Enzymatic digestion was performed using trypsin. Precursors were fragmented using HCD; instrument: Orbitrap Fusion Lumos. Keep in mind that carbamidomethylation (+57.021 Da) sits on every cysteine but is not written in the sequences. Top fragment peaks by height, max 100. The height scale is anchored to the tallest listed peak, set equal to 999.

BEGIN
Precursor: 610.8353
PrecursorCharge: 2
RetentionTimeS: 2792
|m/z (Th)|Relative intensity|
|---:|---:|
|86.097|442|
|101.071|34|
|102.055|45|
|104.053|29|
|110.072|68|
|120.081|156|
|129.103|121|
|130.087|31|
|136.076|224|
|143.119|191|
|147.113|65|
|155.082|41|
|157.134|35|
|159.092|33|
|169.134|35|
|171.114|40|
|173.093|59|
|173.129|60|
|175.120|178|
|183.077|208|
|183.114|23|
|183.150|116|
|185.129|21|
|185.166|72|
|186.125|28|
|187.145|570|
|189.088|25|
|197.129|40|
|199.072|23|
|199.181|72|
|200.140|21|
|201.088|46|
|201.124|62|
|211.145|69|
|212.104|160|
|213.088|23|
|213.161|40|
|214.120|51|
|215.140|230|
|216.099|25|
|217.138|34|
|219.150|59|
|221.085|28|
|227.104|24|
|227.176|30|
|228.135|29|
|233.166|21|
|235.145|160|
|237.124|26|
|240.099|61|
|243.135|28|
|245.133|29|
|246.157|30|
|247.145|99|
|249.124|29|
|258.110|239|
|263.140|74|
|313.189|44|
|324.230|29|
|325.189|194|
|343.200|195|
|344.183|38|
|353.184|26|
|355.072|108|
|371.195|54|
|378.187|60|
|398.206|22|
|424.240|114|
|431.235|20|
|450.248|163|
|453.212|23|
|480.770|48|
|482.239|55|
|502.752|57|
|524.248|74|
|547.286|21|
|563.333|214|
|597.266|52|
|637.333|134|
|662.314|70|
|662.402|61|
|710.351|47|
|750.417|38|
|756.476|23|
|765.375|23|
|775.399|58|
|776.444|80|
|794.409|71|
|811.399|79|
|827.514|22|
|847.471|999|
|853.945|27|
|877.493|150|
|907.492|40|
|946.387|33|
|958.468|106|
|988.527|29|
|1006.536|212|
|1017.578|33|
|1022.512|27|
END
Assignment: TLETNVIGFAR [99%]
Mods: none; Theoretical neutral mass: 1219.6561 Da; Intensity explained: 30%; Bonds covered: 8 of 10; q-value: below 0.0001; Neutral mass: 1219.656 Da; Order not fixed by the main ion series: T1-L2, G8-F9
Fragment assignments: 86.097 is immonium L/I, 102.055 is immonium E, 120.081 is immonium F, 175.120 is y(1), 187.145 is a(2), 197.129 is b(2)-18, 215.140 is b(2), 246.157 is y(2), 344.183 is b(3), 450.248 is y(4), 563.333 is y(5), 662.402 is y(6), 776.444 is y(7), 877.493 is y(8), 988.527 is y(9)-18, 1006.536 is y(9)